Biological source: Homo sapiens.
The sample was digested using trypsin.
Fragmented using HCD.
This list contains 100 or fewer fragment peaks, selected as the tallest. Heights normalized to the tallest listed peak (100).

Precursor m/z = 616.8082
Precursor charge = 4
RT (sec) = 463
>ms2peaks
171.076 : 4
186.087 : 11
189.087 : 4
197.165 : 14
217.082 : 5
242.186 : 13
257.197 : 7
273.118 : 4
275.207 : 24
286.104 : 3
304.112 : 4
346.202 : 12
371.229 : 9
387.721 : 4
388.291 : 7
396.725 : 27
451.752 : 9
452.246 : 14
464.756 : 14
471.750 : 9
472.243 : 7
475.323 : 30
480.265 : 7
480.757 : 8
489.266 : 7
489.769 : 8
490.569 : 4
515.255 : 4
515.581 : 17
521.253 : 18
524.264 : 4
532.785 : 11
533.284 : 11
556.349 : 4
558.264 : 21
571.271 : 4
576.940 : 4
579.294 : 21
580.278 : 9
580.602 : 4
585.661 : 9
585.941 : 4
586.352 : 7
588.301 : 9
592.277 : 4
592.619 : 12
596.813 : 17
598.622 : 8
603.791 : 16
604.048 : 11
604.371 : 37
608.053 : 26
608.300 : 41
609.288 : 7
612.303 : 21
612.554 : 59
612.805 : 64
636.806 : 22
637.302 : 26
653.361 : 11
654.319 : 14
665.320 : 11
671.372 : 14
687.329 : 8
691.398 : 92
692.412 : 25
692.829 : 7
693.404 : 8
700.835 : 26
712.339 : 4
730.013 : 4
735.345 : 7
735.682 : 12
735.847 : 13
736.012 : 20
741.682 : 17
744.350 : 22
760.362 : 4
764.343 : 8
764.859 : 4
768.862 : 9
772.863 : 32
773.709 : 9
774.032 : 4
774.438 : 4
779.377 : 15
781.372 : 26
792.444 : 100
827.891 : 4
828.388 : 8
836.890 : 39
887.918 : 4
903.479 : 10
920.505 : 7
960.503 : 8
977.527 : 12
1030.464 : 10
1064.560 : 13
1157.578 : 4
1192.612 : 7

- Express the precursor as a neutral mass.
  2463.204 Da, from (m/z − 1.00728) × 4.

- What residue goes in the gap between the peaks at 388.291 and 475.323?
  Here the gap is 87.032, a match for serine (S) with its residue mass of 87.032.

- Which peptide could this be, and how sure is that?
  KIEGKDEKNDN[Deamidated]GASGQTSESIKK [0.99]

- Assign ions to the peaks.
  y2 = 275.207, y3 = 388.291, y4 = 475.323, y5 = 604.371, y6 = 691.398, y6(2+) = 346.202, y7 = 792.444, y7(2+) = 396.725, y8 = 920.505, y9 = 977.527, y9(2+) = 489.266, y10 = 1064.560, y10(2+) = 532.785, y12 = 1192.612, y12(2+) = 596.813, y13(2+) = 654.319, y15(2+) = 768.862, y17(3+) = 598.622, y21(3+) = 741.682, y22(3+) = 779.377, b2 = 242.186, b3 = 371.229, b5 = 556.349, b6 = 671.372, b8(2+) = 464.756, b10 = 1157.578, b10(2+) = 579.294, b11(2+) = 636.806, b12(2+) = 665.320, b13(2+) = 700.835, b14(2+) = 744.350, b15(2+) = 772.863, b15(3+) = 515.581, b16(2+) = 836.890, b16(3+) = 558.264, y2-H2O = 257.197, y5-H2O = 586.352, y7-H2O = 774.438, y7-H2O(2+) = 387.721, y8-NH3 = 903.479, y8-H2O(2+) = 451.752, y8-NH3(2+) = 452.246, y9-NH3 = 960.503, y9-H2O(2+) = 480.265, y9-NH3(2+) = 480.757, y10-NH3(2+) = 524.264, y12-NH3(2+) = 588.301, b6-H2O = 653.361, b14-H2O(2+) = 735.345, b14-NH3(2+) = 735.847, b15-NH3(2+) = 764.343, b16-H2O(2+) = 827.891, b16-NH3(2+) = 828.388, b20-NH3(2+) = 1030.464, prec-H2O(4+) = 612.303, prec-NH3(4+) = 612.554, TS-H2O internal = 171.076, GQ internal = 186.087, TS internal = 189.087, SE internal = 217.082, SGQ internal = 273.118, SES-H2O internal = 286.104, SES internal = 304.112, y9(2+) 13C = 489.769, y10(2+) 13C = 533.284, prec-NH3(4+) 13C = 612.805, b11(2+) 13C = 637.302

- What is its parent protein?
  SAFB-like transcription modulator (SLTM, Q9NWH9), residues 520 to 542.